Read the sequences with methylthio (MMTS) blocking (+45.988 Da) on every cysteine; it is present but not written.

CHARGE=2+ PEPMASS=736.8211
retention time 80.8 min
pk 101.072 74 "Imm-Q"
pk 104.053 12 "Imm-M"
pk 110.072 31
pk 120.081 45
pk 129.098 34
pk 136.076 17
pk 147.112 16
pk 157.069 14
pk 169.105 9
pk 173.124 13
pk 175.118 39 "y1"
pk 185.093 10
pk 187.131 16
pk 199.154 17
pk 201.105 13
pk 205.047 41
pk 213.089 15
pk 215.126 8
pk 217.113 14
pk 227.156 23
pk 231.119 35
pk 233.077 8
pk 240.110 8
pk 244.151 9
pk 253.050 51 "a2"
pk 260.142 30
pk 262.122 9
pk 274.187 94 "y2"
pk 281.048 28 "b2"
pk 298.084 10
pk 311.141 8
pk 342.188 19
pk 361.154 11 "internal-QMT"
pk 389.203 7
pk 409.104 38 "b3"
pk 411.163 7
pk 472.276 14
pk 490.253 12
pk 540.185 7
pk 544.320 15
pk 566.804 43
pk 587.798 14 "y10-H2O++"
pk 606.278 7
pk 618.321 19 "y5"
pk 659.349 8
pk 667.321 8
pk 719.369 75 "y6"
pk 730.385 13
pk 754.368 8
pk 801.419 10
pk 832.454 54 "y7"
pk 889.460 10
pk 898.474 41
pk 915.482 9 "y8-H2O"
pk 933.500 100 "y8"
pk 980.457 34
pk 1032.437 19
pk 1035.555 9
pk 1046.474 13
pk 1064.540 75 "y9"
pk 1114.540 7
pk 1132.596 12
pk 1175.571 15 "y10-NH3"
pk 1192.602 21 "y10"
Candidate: CMQMTLTQTDVR [confident]
Mods: only the fixed ones | Chemical formula: C57H101N17O20S4 | Explained intensity: 48% | Species: Gallus gallus
Further peaks fit a co-eluting peptide: KHPDLHGFYTDPAADLANAR, charge 3, m/z 737.03; its peaks: 544.320 y5; 659.349 y6; 730.385 y7; 801.419 y8; 898.474 y9

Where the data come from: Biological source: Gallus gallus. Proteins were cut into peptides with trypsin. Measurements were performed with Q Exactive as the instrument.